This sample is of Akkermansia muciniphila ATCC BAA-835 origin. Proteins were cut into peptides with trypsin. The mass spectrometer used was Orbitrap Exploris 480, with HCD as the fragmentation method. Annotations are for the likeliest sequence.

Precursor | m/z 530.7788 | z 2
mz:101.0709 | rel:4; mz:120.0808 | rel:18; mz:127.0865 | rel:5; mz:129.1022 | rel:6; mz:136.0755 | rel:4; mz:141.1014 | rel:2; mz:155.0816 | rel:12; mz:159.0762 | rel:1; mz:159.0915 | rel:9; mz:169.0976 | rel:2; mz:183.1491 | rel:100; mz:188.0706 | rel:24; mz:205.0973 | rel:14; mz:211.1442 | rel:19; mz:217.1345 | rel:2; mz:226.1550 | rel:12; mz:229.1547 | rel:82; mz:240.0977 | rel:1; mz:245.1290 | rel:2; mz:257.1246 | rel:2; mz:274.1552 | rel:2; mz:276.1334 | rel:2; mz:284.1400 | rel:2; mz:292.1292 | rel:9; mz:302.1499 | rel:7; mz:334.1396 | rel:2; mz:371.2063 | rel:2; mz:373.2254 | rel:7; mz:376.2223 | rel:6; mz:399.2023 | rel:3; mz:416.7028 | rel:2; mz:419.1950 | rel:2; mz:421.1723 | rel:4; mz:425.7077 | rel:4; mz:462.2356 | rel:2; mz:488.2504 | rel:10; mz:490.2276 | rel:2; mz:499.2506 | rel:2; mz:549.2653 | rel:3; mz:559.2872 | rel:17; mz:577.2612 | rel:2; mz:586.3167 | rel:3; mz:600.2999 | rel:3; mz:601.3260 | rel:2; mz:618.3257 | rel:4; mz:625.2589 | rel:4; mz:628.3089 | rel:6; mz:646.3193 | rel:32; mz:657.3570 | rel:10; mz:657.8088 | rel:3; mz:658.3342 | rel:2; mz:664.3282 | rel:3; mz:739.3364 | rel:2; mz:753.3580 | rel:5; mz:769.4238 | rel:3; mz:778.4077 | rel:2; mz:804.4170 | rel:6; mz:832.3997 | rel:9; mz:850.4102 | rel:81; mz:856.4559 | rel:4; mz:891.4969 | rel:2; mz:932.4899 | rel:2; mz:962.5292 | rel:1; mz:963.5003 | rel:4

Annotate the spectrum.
{"y1+ +W": 205.10, "y2+ +S": 292.13, "y5+ +FDA": 625.26, "y6+ +K": 753.36, "y7+ +P": 850.41, "y7++": 425.71, "y8+ +I": 963.50, "b2+ +PI": 211.14, "b7+": 769.42, "b8+ +S": 856.46, "y7-H2O+": 832.40, "y7-H2O++": 416.70, "a2+": 183.15, "internal-AS": 159.08, "internal-PK": 226.16, "internal-FDA": 334.14, "internal-PKF": 373.23, "internal-FDAS": 421.17, "internal-KFDA": 462.24, "internal-PKFD": 488.25, "internal-PKFDA": 559.29, "internal-PKFDAS": 646.32, "imm(F)": 120.08, "imm(W)": 159.09}

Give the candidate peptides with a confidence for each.
1) PIPKFDASW (99%)

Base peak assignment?
At m/z 183.1491: a2+, corresponding to the first 2 residues (PI), charge 1+, minus CO.

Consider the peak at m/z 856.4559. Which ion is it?
The annotation at m/z 856.4559 is b8+, which stands for the first 8 residues (PIPKFDAS), charge 1+.

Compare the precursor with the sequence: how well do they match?
A theoretical m/z of 530.7767 puts the error at +3.9 ppm.